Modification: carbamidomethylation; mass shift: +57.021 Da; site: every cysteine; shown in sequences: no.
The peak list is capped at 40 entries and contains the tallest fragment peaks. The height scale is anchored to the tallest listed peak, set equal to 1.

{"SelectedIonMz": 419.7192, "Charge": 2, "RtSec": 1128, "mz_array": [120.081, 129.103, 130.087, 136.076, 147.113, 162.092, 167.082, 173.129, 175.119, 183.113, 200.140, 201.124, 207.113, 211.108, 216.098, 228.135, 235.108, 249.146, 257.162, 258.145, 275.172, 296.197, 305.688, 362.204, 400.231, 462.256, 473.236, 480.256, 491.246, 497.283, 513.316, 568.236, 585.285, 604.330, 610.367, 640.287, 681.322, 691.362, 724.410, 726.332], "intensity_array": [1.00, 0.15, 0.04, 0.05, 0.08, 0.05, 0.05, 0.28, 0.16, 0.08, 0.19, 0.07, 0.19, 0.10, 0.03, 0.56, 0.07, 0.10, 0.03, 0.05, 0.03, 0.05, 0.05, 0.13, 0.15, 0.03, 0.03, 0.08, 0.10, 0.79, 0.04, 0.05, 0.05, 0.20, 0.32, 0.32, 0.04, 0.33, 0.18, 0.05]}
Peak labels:
* 120.081 = immonium F
* 129.103 = y1-H2O
* 130.087 = y1-NH3
* 147.113 = y1
* 207.113 = a2
* 235.108 = b2
* 257.162 = y2-H2O
* 258.145 = y2-NH3
* 275.172 = y2
* 362.204 = y3
* 473.236 = y4-H2O
* 491.246 = y4
* 604.330 = y5
* 691.362 = y6
Sequence: FSLESQK - secure, 99%
Elemental formula: C37H59N9O13
Monoisotopic mass: 837.4232 Da
Precursor mass error: +0.7 ppm
Cleavages seen: 6 of 6
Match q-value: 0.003
Precursor neutral mass: 837.424 Da
Apparently also in the isolation window: INIPPQR/2 at m/z 419.25, with y1 175.119, b2 228.135, y3 400.231, y4 497.283, y5 610.367, y6 724.410

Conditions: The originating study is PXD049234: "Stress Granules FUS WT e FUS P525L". This one is from Homo sapiens. The study characterises the protein content of stress granules in a neural human cell model carrying wild-type FUS or the ALS-linked FUS P525L mutant. Stress granules induced by arsenite were immunoprecipitated through GFP-tagged G3BP1, with beads-only controls, in triplicate. Recorded for this sample: material: stress granule immunoprecipitate; genotype: FUS P525L; treatment: anti-GFP pull-down (GFP-G3BP1); stress: sodium arsenite 0.5 mM. Proteins were proteolysed with trypsin. Acquired on Orbitrap Exploris 480 with HCD.